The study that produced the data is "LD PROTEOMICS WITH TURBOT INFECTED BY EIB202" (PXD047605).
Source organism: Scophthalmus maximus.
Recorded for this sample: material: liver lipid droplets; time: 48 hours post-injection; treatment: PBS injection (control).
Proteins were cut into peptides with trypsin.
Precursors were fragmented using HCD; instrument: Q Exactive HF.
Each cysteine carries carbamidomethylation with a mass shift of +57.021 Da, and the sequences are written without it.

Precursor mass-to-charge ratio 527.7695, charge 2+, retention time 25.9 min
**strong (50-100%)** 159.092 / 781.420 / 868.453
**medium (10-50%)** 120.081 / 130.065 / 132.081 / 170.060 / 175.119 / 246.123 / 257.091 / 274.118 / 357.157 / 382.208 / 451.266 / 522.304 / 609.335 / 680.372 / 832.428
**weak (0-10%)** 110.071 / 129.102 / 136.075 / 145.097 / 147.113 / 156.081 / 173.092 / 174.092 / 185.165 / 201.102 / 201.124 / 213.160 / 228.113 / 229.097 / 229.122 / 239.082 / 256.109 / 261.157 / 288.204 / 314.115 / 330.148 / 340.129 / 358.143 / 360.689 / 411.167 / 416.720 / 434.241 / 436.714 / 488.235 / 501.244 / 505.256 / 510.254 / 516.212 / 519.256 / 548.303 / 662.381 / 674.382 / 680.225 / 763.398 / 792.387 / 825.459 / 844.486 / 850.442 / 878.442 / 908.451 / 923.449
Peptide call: WSTASAYLR
Chance of being right: 99%
Mods: none; Theoretical neutral mass: 1053.5243 Da; Mass error: +0.1 ppm; Backbone bonds with an ion: 8 of 8; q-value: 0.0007; Precursor neutral mass: 1053.524 Da; Order not fixed by the main ion series: none
What each peak is:
175.119 y1 +R
288.204 y2 +L
451.266 y3 +Y
522.304 y4 +A
609.335 y5 +S
680.372 y6 +A
781.420 y7 +T
868.453 y8 +S
274.118 b2 +WS
434.241 y3-NH3
382.208 y7-H2O++
850.442 y8-H2O
256.109 b2-H2O
357.157 b3-H2O
246.123 a2
519.256 precursor-NH3++
145.097 int(TA-CO)
173.092 int(TA)
136.075 Y immonium
159.092 W immonium